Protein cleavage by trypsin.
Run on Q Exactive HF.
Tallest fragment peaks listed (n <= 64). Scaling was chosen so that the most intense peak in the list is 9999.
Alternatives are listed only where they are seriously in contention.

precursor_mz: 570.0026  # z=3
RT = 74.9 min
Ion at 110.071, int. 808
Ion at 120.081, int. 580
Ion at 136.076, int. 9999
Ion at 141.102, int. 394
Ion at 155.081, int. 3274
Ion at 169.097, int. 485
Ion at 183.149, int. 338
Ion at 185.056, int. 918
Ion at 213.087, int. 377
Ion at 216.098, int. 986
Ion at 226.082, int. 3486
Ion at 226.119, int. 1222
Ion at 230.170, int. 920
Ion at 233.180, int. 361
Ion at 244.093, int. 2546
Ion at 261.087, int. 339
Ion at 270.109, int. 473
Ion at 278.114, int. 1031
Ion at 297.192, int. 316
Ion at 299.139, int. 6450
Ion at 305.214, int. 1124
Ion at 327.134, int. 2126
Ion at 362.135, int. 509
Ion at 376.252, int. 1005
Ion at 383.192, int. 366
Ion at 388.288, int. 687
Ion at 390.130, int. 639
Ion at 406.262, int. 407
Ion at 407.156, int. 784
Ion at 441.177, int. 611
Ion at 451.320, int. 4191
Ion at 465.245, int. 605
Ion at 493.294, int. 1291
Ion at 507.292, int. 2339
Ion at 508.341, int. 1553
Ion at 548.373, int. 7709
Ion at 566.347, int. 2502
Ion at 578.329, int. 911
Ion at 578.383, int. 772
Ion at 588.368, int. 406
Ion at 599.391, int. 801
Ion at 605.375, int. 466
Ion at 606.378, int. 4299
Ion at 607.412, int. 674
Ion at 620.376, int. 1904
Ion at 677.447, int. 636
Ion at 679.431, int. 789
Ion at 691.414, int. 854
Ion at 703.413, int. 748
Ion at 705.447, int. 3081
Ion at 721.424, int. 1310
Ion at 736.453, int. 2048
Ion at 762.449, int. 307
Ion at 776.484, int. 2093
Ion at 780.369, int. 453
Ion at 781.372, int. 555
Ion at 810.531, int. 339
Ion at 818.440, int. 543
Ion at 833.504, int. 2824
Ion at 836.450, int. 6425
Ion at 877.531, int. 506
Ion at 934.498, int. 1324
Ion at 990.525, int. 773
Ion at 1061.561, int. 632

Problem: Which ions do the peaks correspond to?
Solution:
226.119,internal PGA
270.109,internal DPG
305.214,cleaved tag
376.252,b1
451.320,y1
507.292,b2
548.373,y2
620.376,b3
703.413,b4-H2O
721.424,b4
818.440,b5-H2O
836.450,b5
990.525,b7
1061.561,b8

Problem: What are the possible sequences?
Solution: (tmtpro)-AMLTDPGAVPK(tmtpro) (99%)